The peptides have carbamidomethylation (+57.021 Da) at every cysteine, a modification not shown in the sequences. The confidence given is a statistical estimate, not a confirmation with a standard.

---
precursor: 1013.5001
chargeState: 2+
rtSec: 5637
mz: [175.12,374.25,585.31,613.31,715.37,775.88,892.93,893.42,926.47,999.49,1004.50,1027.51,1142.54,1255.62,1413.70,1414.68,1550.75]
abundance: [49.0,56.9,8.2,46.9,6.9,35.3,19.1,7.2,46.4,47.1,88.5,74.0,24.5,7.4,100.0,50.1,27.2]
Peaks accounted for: y1 +R 175.12, y3 +AK 374.25, y6 +PED 715.37, y8 +PN 926.47, y9 +T 1027.51, y10 +D 1142.54, y11 +L 1255.62, y13 +GT 1413.70, y14 +H 1550.75, y14^2 775.88, y16^2 +SF 892.93, b6 613.31, b10 999.49, a6 585.31, prec-18^2 1004.50
Best match: AAVSFHGTLDTPNPEDAKR [99%]
Modified residues: none; Chemical formula: C87H136N26O30; Precursor error: -2.9 ppm; Share of listed intensity explained: 92%; Cleavages seen: 10 of 18; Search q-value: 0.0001; Source protein: Dienelactone hydrolase family protein (PP_4178, Q88FC0); Species: Pseudomonas putida; Observed mass: 2024.986 Da

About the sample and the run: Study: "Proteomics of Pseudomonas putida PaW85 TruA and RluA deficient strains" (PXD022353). The sample was obtained from Pseudomonas putida KT2440. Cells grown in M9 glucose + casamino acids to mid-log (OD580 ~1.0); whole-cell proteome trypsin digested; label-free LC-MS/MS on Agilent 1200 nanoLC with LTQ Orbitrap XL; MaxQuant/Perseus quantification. Sample details: strain: PaW85 (KT2440 isogenic); material: whole cells; genotype: wild type; medium: M9 glucose + casamino acids; time: mid-log phase. Proteolysis was carried out with trypsin. Note that the instrument was LTQ Orbitrap XL.